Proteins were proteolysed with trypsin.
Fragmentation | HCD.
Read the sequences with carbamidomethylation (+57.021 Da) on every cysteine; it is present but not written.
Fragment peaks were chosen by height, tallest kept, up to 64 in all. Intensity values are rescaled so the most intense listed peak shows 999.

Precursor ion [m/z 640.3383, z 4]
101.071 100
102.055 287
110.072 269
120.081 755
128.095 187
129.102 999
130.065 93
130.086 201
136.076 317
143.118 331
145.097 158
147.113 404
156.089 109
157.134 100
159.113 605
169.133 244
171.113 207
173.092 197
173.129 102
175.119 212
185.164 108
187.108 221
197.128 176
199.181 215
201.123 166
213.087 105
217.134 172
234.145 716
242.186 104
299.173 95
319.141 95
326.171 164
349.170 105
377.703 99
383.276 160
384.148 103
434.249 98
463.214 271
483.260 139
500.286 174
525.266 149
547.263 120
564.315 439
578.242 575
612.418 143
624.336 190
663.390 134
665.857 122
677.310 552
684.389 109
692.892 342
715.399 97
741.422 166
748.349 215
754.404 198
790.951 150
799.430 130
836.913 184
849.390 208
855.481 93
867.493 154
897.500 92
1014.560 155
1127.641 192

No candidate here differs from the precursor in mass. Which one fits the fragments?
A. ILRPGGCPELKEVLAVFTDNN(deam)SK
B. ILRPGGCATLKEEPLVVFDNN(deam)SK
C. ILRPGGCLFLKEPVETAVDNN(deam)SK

Option C: ILRPGGCLFLKEPVETAVDNN(deam)SK.

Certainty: 0.95
Peak identities: 147.113 [y1]; 234.145 [y2]; 349.170 [y3]; 463.214 [y4]; 578.242 [y5]; 677.310 [y6]; 748.349 [y7]; 849.390 [y8]; 383.276 [b3]; 754.404 [b7]; 377.703 [b7^2]; 867.493 [b8]; 434.249 [b8^2]; 1014.560 [b9]; 1127.641 [b10]; 564.315 [b10^2]; 692.892 [b12^2]; 741.422 [b13^2]; 790.951 [b14^2]; 855.481 [b15^2]; 129.102 [y1-H2O]; 130.086 [y1-NH3]; 684.389 [b12-NH3^2]; 199.181 [a2]; 143.118 [internal AV-CO]; 145.097 [internal TA-CO]; 169.133 [internal PV-CO]; 171.113 [internal AV]; 173.092 [internal TA]; 197.128 [internal PV]; 242.186 [internal LK]; 326.171 [internal EPV]; 102.055 [immonium E]; 120.081 [immonium F]